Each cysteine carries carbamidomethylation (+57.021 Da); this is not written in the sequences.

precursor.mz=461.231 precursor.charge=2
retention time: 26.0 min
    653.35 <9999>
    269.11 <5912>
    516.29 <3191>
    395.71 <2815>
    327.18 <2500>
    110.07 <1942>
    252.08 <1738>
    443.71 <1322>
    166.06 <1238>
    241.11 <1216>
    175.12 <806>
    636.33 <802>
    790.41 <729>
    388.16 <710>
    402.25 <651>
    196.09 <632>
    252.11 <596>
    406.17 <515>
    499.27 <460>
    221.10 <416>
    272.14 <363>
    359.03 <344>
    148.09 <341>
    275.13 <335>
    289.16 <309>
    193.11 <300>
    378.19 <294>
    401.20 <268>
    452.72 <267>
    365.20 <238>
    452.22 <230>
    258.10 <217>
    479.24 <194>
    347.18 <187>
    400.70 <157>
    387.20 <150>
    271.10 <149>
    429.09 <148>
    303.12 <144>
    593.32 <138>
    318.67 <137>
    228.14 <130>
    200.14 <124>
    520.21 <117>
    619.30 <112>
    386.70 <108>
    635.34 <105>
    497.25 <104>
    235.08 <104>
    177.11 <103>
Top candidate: MHHNINR
ID confidence: 99%
PTMs: none | Formula: C37H60N16O10S | Bonds covered: 6 of 6 | Source protein: Dedicator of cytokinesis protein 10 (DOCK10, Q96BY6) | Species: Homo sapiens | Precursor neutral mass: 920.447 Da
Fragment annotation: y1 +R (175.12) | y2 +N (289.16) | y3 +I (402.25) | y4 +N (516.29) | y5 +H (653.35) | y5^2 (327.18) | y6 +H (790.41) | y6^2 (395.71) | b2 +MH (269.11) | b3 +H (406.17) | b4 +N (520.21) | y2-17 (272.14) | y4-17 (499.27) | y5-17 (636.33) | y5-17^2 (318.67) | y6-17^2 (387.20) | b3-18 (388.16) | a2 (241.11) | parent-18^2 (452.22) | parent-17^2 (452.72) | NI-28 internal (200.14) | NI internal (228.14) | HN internal (252.11) | HH internal (275.13) | HNI internal (365.20) | HNIN internal (479.24) | imm(H) (110.07)

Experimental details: Species sampled: Homo sapiens. Fragment ions were generated by HCD.